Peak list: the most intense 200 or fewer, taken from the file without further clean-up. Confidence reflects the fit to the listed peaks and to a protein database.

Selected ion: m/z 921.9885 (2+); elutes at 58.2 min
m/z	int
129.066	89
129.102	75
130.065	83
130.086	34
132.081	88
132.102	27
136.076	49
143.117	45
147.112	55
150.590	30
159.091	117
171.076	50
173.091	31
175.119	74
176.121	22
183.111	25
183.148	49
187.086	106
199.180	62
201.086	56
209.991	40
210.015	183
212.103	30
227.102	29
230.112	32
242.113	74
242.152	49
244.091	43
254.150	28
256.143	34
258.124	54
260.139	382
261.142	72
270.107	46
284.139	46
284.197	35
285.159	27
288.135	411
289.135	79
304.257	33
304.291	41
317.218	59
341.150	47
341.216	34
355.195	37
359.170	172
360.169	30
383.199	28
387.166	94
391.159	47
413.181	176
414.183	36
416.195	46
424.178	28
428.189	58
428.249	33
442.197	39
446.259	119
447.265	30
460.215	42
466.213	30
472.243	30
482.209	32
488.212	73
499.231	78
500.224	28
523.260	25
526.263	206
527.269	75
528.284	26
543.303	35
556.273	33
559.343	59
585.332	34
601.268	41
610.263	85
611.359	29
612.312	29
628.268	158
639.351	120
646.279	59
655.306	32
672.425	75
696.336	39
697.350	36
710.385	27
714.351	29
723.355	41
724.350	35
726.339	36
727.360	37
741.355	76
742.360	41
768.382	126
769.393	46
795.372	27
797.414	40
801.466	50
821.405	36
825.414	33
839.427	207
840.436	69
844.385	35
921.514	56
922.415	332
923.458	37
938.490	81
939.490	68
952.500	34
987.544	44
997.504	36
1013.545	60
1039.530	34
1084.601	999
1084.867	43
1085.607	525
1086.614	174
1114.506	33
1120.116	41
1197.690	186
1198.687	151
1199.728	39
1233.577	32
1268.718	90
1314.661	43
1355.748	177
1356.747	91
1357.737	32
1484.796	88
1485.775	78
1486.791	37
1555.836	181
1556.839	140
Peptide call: TWAESALPWELIEAVK
Match probability: 99%
PTMs: none
Chemical formula: C87H131N19O25
Error: +3.3 ppm
Share of listed intensity explained: 57%
Bonds covered: 13 of 15
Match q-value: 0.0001
Protein: RNA helicase (TGGT1_298020, S7VTJ1)
Residues: 738-753
Organism: Toxoplasma gondii
Measured neutral mass: 1841.962 Da
Residues the ladder does not order: T1-W2, A14-V15
Interpreted peaks: y1-H2O at 129.102, y1-NH3 at 130.086, y1 at 147.112, immonium W at 159.091, internal AE-CO at 173.091, internal AE at 201.086, internal PW-CO at 256.143, internal WA at 258.124, a2 at 260.139, a2 isotope at 261.142, internal PW at 284.139, b2 at 288.135, y3 at 317.218, b3 at 359.170, internal WAE at 387.166, internal PWE at 413.181, internal PWE isotope at 414.183, y4-H2O at 428.249, y4 at 446.259, y4 isotope at 447.265, a4 at 460.215, b4 at 488.212, internal LPWE at 526.263, internal LPWE isotope at 527.269, y5 at 559.343, b6-H2O at 628.268, internal PWELI at 639.351, b6 at 646.279, y6 at 672.425, b7-H2O at 741.355, b7-H2O isotope at 742.360, y7 at 801.466, y8 at 987.544, y9 at 1084.601, y9 isotope at 1085.607, y9 2nd isotope at 1086.614, y10 at 1197.690, y10 isotope at 1198.687, y11 at 1268.718, y12 at 1355.748, y12 isotope at 1356.747, y13 at 1484.796, y14 at 1555.836, y14 isotope at 1556.839

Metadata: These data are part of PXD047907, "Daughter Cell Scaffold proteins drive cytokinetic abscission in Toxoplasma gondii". Taxonomy: Toxoplasma gondii GT1. The study characterises Daughter Cell Scaffold proteins (DCS1, DCS2, PP2A-B2/DCS3) needed for cytokinetic abscission in Toxoplasma gondii tachyzoites. HA-tagged auxin-degradable strains and the parental Tir1 strain were used in anti-HA co-immunoprecipitations, with input and bound fractions analysed by mass spectrometry to find interacting partners. Sample conditions: material: tachyzoites. Proteolysis was carried out with trypsin. For these measurements the instrument was Q Exactive.